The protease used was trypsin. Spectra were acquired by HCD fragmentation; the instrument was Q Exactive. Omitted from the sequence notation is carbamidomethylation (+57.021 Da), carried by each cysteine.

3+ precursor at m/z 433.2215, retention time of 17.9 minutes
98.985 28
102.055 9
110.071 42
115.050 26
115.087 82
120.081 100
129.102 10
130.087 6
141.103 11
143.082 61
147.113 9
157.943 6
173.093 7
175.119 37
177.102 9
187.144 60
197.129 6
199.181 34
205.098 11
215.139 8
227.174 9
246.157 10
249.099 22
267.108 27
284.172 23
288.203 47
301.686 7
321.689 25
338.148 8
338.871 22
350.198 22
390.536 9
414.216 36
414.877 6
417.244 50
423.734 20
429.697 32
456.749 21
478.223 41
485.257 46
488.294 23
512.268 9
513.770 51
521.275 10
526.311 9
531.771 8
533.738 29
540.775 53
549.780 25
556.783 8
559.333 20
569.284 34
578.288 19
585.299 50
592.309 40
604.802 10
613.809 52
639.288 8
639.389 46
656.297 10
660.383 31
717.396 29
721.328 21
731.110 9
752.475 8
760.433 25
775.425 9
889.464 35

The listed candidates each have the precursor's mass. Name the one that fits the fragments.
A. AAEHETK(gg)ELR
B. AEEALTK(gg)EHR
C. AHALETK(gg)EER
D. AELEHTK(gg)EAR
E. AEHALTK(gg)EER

Choose A, AAEHETK(gg)ELR. Matched b and y fragment ions: 10 for A, 2 for B, 2 for C, 3 for D and 5 for E.

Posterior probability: 99%
Marked peaks: y(1) (175.119), y(2) (288.203), y(3) (417.244), y(5) (760.433), y(6) (889.464), y(7)(2+) (513.770), y(8)(2+) (578.288), y(9)(2+) (613.809), b(2) (143.082), b(4)(2+) (205.098), y(8)-H2O(2+) (569.284), y(9)-H2O(2+) (604.802), a(2) (115.087), internal AEH (338.148), immonium E (102.055), immonium H (110.071)